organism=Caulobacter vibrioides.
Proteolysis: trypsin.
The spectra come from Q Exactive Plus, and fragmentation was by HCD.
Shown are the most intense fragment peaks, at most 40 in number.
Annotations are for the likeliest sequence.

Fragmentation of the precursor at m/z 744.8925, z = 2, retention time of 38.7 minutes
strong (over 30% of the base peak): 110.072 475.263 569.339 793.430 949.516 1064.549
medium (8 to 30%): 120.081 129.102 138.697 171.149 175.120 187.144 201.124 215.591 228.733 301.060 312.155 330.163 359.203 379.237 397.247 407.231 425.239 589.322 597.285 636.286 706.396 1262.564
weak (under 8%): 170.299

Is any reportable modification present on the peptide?
Yes, namely cyclisation to pyroglutamate on the N-terminus.

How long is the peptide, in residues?
14 residues long.

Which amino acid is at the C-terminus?
R, that is, arginine.

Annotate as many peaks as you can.
* 175.120 = y1
* 359.203 = y3
* 569.339 = y5
* 706.396 = y6
* 793.430 = y7
* 949.516 = y9
* 475.263 = y9^2
* 1064.549 = y10
* 589.322 = y11^2
* 312.155 = b3
* 425.239 = b4
* 597.285 = b6
* 407.231 = b4-H2O
* 397.247 = a4
* 201.124 = internal VT
* 330.163 = internal TID
* 110.072 = Imm-H

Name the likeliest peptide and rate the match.
  (-17.03)-QVTIDGVSHPLSPR, probability 99%

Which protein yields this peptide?
MoxR-like ATPase (CCNA_00601, A0A0H3C7C5), residues 134 to 147.

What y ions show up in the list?
y1, y3, y5, y6, y7, y9, y10 and y11.

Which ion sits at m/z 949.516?
The ion observed at m/z 949.516 is y9. It represents the last 9 residues (GVSHPLSPR), charge 1+.